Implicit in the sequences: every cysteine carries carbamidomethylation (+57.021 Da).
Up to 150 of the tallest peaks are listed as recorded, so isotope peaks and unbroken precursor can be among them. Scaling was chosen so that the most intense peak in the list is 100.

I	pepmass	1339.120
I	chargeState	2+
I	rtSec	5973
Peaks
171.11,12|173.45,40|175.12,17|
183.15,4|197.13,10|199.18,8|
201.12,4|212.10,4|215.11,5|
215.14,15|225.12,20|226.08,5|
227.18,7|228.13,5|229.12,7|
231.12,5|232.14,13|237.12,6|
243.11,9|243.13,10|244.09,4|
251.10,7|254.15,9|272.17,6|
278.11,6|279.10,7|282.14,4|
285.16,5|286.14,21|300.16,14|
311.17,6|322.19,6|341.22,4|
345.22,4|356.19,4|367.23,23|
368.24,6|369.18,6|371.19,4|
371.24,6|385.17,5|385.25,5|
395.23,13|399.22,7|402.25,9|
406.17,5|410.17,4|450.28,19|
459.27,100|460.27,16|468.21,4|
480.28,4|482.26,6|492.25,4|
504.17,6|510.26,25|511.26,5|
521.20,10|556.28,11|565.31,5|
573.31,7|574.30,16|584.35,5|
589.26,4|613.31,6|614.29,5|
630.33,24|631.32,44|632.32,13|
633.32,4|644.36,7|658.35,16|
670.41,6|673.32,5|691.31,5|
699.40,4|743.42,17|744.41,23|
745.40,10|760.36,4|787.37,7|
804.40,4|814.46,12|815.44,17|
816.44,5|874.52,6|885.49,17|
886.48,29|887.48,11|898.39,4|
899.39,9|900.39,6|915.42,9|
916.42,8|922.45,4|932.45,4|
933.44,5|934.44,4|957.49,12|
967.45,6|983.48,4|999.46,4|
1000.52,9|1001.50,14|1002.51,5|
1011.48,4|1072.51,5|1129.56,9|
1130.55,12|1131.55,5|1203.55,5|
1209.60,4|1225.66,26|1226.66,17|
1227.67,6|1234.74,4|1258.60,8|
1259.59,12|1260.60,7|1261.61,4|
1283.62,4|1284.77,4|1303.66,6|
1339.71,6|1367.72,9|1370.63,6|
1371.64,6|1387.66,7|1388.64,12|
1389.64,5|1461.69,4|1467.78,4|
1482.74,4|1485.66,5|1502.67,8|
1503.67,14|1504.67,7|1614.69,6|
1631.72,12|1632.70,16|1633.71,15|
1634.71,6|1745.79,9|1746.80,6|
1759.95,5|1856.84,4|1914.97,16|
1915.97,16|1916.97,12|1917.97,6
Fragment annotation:
* 175.12 = y1
* 232.14 = y2
* 345.22 = y3
* 402.25 = y4
* 459.27 = y5
* 573.31 = y6
* 630.33 = y7
* 743.42 = y8
* 814.46 = y9
* 885.49 = y10
* 1000.52 = y11
* 1129.56 = y12
* 1258.60 = y13
* 1387.66 = y14
* 1502.67 = y15
* 1631.72 = y16
* 243.13 = b2
* 300.16 = b3
* 933.44 = b8
* 215.11 = y2-NH3
* 556.28 = y6-NH3
* 613.31 = y7-NH3
* 983.48 = y11-NH3
* 1485.66 = y15-NH3
* 1614.69 = y16-NH3
* 225.12 = b2-H2O
* 282.14 = b3-H2O
* 395.23 = b4-H2O
* 510.26 = b5-H2O
* 673.32 = b6-H2O
* 787.37 = b7-H2O
* 915.42 = b8-H2O
* 215.14 = a2
* 228.13 = int(GGL)
* 285.16 = int(LGN)
* 286.14 = int(GID)
* 356.19 = int(NQI)
* 371.19 = int(QIE)
* 399.22 = int(LGID)
* 406.17 = int(YNQ)
* 521.20 = int(DYNQ)
* 460.27 = y5 isotope
* 511.26 = b5-H2O isotope
* 916.42 = b8-H2O isotope
* 934.44 = b8 isotope
* 1503.67 = y15 isotope
* 1504.67 = y15 2nd isotope
Likeliest peptide: ELGIDYNQIEDEEEDAALGNGGLGR
How sure: 99%
Could also be: -
Share of listed intensity explained: 39%
Bonds covered: 19 of 24
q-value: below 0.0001
Taxon: Fusobacterium nucleatum
Precursor neutral mass: 2676.225 Da

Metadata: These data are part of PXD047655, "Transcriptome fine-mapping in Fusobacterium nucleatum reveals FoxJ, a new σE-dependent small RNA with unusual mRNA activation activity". The biological material was derived from Fusobacterium nucleatum subsp. nucleatum ATCC 23726. The sample: strain: ATCC 23726; material: cells; genome: NZ_CP028109.1. Proteolysis: trypsin. The fragmentation method was HCD, and the measurements were made on Orbitrap Fusion.